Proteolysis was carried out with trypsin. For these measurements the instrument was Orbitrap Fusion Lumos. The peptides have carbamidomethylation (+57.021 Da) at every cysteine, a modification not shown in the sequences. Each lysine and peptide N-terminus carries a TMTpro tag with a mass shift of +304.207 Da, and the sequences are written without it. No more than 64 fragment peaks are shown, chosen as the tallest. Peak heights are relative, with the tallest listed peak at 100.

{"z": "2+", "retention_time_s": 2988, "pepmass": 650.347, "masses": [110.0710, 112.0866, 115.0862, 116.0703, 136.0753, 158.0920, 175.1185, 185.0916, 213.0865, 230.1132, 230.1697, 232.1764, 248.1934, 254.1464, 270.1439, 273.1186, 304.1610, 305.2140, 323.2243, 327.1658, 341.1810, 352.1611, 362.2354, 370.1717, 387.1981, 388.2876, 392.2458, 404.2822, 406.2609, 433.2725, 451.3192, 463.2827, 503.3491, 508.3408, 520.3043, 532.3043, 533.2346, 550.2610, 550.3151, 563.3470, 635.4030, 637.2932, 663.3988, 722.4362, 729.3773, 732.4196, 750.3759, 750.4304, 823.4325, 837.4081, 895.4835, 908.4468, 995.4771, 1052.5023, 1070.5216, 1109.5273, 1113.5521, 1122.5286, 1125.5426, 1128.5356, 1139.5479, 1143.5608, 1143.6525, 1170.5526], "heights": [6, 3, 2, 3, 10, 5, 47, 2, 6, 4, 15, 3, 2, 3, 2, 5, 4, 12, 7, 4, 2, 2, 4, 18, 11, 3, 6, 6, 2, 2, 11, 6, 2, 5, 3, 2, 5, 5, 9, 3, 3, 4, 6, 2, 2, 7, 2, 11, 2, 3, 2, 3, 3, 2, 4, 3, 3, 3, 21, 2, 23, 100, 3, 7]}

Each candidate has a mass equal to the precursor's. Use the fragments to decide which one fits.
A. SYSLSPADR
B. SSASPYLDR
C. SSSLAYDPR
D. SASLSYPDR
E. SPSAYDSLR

Candidate D. The counts of b and y ions that match are 3 for A, 5 for B, 6 for C, 12 for D and 4 for E.

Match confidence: confident, 99%
Assigned peaks:
- y1, 175.12
- y3-NH3, 370.17
- whole tag, 305.21
- b5, 750.43
- y3, 387.20
- immonium Y, 136.08
- b3, 550.32
- b5-H2O, 732.42
- b4, 663.40
- b2, 463.28
- b1, 392.25
- y2-NH3, 273.12
- y4, 550.26
- y1-NH3, 158.09
- y4-NH3, 533.23
- y5, 637.29
- immonium R-NH3, 112.09
- y8, 908.45
- y7, 837.41
- a4, 635.40
- b3-H2O, 532.30
- a5, 722.44
- y6, 750.38
- b6-H2O, 895.48